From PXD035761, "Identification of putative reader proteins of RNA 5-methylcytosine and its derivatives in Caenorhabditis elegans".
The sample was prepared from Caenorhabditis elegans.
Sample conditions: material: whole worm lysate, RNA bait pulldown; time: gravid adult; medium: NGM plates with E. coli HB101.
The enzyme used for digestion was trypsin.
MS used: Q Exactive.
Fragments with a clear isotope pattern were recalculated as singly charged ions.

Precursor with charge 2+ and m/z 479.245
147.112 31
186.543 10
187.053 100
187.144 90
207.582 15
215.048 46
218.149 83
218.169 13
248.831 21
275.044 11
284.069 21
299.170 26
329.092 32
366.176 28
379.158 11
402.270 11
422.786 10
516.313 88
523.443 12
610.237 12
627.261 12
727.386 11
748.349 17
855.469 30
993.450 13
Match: C[Pyro-carbamidomethyl]ANLNALAK, 75%
Precursor neutral mass: 956.475 Da
Assignments:
147.112 31 y1
186.543 10 n/a
187.053 100 a2
187.144 90 n/a
207.582 15 n/a
215.048 46 b2
218.149 83 y2
218.169 13 n/a
248.831 21 n/a
275.044 11 n/a
284.069 21 n/a
299.170 26 internal ANL
329.092 32 b3
366.176 28 n/a
379.158 11 n/a
402.270 11 y4
422.786 10 n/a
516.313 88 y5
523.443 12 n/a
610.237 12 n/a
627.261 12 b6
727.386 11 n/a
748.349 17 n/a
855.469 30 n/a
993.450 13 n/a